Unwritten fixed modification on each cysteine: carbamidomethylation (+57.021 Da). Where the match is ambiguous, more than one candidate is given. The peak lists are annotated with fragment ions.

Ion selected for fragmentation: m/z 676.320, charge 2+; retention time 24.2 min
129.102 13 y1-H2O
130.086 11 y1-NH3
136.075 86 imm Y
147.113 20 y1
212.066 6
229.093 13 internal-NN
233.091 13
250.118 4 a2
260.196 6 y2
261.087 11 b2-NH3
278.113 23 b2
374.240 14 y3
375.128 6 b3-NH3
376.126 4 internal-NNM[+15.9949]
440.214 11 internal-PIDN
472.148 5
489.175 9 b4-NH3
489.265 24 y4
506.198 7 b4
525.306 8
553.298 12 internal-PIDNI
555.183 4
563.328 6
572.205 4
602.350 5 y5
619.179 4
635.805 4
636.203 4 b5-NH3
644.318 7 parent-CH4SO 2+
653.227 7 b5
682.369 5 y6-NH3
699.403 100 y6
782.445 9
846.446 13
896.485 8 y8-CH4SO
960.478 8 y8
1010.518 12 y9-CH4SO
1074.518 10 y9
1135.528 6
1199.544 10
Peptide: YNNNM[+15.9949]PIDNIK (99%)
Elemental formula: C57H90N16O20S; Share of listed intensity explained: 83%; Protein's organism: Sordaria macrospora; Neutral mass: 1350.625 Da; Order not fixed by the main ion series: Y1-N2

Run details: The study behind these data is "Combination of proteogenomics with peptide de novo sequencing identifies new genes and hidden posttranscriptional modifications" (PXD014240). The sample comes from Sordaria macrospora. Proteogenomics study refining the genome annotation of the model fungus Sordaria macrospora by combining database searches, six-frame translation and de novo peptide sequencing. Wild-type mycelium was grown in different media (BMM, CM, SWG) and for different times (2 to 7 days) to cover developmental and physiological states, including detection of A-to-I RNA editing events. The sample: strain: R19027 (wild type); genotype: wild type; genome: PRJNA391581; material: mycelium; time: 7 days; medium: BMM liquid medium; method: trypsin digestion, pH 8. Digestion was done with trypsin.